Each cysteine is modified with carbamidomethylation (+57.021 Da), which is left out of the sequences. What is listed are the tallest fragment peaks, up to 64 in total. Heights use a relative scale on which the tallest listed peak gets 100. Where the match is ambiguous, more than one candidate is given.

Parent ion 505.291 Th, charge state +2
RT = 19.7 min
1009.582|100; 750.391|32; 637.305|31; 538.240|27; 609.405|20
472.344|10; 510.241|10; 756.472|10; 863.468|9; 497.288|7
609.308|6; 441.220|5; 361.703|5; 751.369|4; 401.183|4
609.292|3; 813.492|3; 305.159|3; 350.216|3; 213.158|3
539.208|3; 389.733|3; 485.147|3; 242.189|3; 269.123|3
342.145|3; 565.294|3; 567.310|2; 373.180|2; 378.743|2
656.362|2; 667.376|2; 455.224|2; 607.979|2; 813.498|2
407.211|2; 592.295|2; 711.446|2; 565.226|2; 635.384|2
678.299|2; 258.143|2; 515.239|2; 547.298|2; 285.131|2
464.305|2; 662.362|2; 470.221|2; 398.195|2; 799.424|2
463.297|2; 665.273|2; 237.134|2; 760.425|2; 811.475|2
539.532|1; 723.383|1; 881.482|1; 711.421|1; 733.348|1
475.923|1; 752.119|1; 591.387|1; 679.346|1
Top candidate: VN[Ammonia-loss]GFHVILK
Match confidence: 0.75
Observed mass: 1008.567 Da
Assigned peaks: 350.216 int HVI | 378.743 y(6)^2 | 401.183 b(4) | 441.220 int GFHV | 472.344 y(4) | 497.288 int FHVI | 510.241 a(5) | 538.240 b(5) | 609.308 a(6) | 609.405 y(5) | 637.305 b(6) | 750.391 b(7) | 756.472 y(6) | 813.498 y(7) | 863.468 b(8) | 1009.582 precursor

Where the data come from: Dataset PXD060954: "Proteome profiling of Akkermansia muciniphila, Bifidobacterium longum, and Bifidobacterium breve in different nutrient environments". Source organism: Akkermansia muciniphila ATCC BAA-835. Experimental condition: strain: ATCC BAA-835; treatment: monoculture; medium: BHI base medium; material: cell pellet; time: 24 h. Digestion: trypsin. Instrument: timsTOF Pro.